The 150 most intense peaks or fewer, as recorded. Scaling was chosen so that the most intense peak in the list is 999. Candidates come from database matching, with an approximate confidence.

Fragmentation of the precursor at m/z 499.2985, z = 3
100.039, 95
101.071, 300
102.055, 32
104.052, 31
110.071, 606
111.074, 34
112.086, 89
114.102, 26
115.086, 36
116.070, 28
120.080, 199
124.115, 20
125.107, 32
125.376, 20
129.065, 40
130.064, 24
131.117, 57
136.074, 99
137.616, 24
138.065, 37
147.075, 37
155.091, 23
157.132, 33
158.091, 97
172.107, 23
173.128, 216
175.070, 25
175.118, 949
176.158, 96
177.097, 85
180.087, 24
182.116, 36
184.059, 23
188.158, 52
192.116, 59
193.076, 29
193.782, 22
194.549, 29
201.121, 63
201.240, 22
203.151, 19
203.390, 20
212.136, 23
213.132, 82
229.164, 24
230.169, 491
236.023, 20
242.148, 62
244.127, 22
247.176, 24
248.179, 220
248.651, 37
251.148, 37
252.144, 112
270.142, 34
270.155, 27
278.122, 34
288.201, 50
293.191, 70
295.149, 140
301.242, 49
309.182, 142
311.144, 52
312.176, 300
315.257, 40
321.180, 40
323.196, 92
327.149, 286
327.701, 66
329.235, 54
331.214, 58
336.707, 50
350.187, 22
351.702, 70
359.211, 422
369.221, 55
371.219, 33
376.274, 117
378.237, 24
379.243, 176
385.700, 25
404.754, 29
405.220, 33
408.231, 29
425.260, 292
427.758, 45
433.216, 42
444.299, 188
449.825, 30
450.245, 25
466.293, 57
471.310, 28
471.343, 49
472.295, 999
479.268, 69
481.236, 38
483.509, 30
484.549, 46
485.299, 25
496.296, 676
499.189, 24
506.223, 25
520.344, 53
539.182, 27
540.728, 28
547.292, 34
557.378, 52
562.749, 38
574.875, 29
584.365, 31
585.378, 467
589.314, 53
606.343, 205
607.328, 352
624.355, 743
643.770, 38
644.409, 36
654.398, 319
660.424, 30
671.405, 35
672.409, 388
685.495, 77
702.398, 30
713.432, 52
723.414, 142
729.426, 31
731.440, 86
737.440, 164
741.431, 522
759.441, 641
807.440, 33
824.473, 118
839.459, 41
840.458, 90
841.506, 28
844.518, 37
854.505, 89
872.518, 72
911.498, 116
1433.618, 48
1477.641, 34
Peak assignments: 472.295 (b2); 175.118 (y1); 624.355 (y5); 496.296 (y4); 759.441 (b5); 110.071 (immonium H); 741.431 (b5-H2O); 230.169 (tag ion); 585.378 (b3); 359.211 (b1); 672.409 (b4); 607.328 (y5-NH3); 654.398 (b4-H2O); 101.071 (immonium Q); 312.176 (y2); 425.260 (y3); 173.128 (int. LS-CO); 444.299 (a2); 737.440 (y6); 295.149 (y2-NH3); 824.473 (y7); 911.498 (y8); 158.091 (y1-NH3); 112.086 (immonium R-NH3); 213.132 (y3++); 872.518 (b6); 479.268 (y4-NH3); 201.121 (int. LS); 242.148 (int. LQ); 331.214 (a1); 369.221 (y6++); 557.378 (a3); 251.148 (int. LH); 147.075 (int. SS-CO); 248.651 (y4++); 111.074 (immonium H 13C); 807.440 (y7-NH3); 102.055 (immonium E); 408.231 (y3-NH3); 450.245 (int. QALH); 175.070 (int. SS)
Match: (+229.16)-EILSSLQALHR (confidence 0.99)
Modifications: a TMT 6/10/11-plex tag on the N-terminus | Theoretical neutral mass: 1494.8721 Da | Share of listed intensity explained: 66% | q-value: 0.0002 | Protein's organism: Nematostella vectensis | Measured neutral mass: 1494.874 Da | Residues whose order the peaks leave open: none

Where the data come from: Organism: Nematostella vectensis. Sample conditions: material: decellularized mesoglea (extracellular matrix). Protease: trypsin. The spectra were recorded on Q Exactive.